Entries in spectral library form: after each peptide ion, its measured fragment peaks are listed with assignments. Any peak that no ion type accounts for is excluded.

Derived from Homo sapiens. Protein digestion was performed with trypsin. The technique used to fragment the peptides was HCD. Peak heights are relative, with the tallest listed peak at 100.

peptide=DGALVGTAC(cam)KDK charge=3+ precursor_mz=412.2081
86.10 100 immonium L/I
88.04 16 a1
101.11 3 immonium K
129.10 72 y1-H2O
130.09 17 y1-NH3
133.04 5 immonium C(cam)
145.06 18 a2
147.11 20 y1
173.06 39 b2
216.10 3 a3
242.15 4 int. GAL
244.09 18 b3
262.14 3 y2
361.68 1 y6 2+
373.21 5 y3-NH3
381.18 4 y7-H2O 2+
390.19 10 y7 2+
390.23 2 y3
430.72 3 y8-H2O 2+
431.22 3 y8-H2O 2+ isotope
439.72 10 y8 2+
496.26 3 y9 2+
550.26 7 y4
603.29 5 y5-H2O
621.30 7 y5
722.35 3 y6
761.36 3 y7-H2O
779.37 22 y7
878.43 4 y8
Conf.: confident

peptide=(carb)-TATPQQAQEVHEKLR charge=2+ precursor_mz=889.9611
145.06 5 b1
145.10 8 int. AT-CO
173.09 11 int. AT
175.12 29 y1
198.09 55 b2-H2O
198.12 8 int. PQ-CO
216.10 9 b2
226.12 34 int. PQ
257.12 2 int. QQ
288.20 12 y2
289.15 10 a3
299.13 7 b3-H2O
309.16 3 int. TPQ-H2O
317.15 15 b3
327.17 3 int. TPQ
328.16 2 int. QQA
354.18 31 int. PQQ
396.19 3 b4-H2O
416.30 28 y3
425.21 12 int. PQQA
455.23 3 int. TPQQ
545.34 17 y4
553.27 6 int. PQQAQ
610.33 5 y10-H2O 2+
610.82 9 y10-NH3 2+
619.34 7 y10 2+
665.37 2 y5-NH3
674.36 6 y11-H2O 2+
674.85 13 y11-NH3 2+
682.32 6 b12 2+
682.40 34 y5
683.36 3 y11 2+
722.88 4 y12-H2O 2+
723.38 15 y12-NH3 2+
731.89 81 y12 2+
773.41 4 y13-H2O 2+
773.91 6 y13-NH3 2+
781.47 21 y6
782.41 12 y13 2+
808.93 3 y14-H2O 2+
817.94 3 y14 2+
818.43 4 y14 2+ isotope
881.45 4 precursor-NH3 2+
910.51 22 y7
1021.55 4 y8-NH3
1038.57 36 y8
1092.57 3 y9-NH3
1109.60 49 y9
1219.66 3 y10-H2O
1220.64 11 y10-NH3
1237.66 37 y10
1348.70 5 y11-NH3
1365.72 12 y11
1445.75 11 y12-NH3
1462.78 100 y12
1563.81 3 y13
Conf.: confident

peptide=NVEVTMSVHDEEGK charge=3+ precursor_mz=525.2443
110.07 6 immonium H
129.10 11 y1-H2O
130.09 2 y1-NH3
147.11 6 y1
173.13 3 int. VT-CO
183.11 11 int. VT-H2O
186.12 100 a2
187.11 8 y2-NH3
197.09 3 b2-NH3
201.12 27 int. VT
204.13 17 y2
205.10 8 int. TM-CO
211.11 2 int. VE-H2O
214.12 22 b2
229.12 17 int. VE
233.10 3 int. TM
253.09 6 int. HD
312.16 15 int. EVT-H2O
315.17 3 a3
330.17 6 int. EVT
333.18 3 y3
343.16 8 b3
357.66 6 y6 2+
444.21 3 y4-H2O
450.71 10 y8 2+
462.22 7 y4
511.18 3 int. HDEE
516.23 11 y9 2+
557.75 2 y10-H2O 2+
566.75 23 y10 2+
577.25 12 y5
607.28 2 y11-H2O 2+
616.29 11 y11 2+
671.80 14 y12-H2O 2+
680.81 11 y12 2+
696.30 3 y6-H2O
697.28 6 y6-NH3
714.30 29 y6
813.37 11 y7
882.39 3 y8-H2O
900.40 32 y8
1031.45 12 y9
1132.50 17 y10
Conf.: confident

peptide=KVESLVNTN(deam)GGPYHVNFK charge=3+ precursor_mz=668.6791
147.11 74 y1
294.18 37 y2
357.21 21 b3
408.22 68 y3
452.74 72 y7 2+
481.25 23 y8 2+
507.29 58 y4
509.76 77 y9 2+
557.33 70 b5
567.27 32 y10 2+
611.29 28 int. PYHVN
644.35 69 y5
656.40 62 b6
662.67 19 precursor-H2O 3+
663.00 100 precursor-NH3 3+
674.82 28 y12 2+
824.42 21 y15 2+
904.46 80 y7
961.48 26 y8
986.52 24 b9
1018.51 86 y9
1133.53 74 y10
Conf.: confident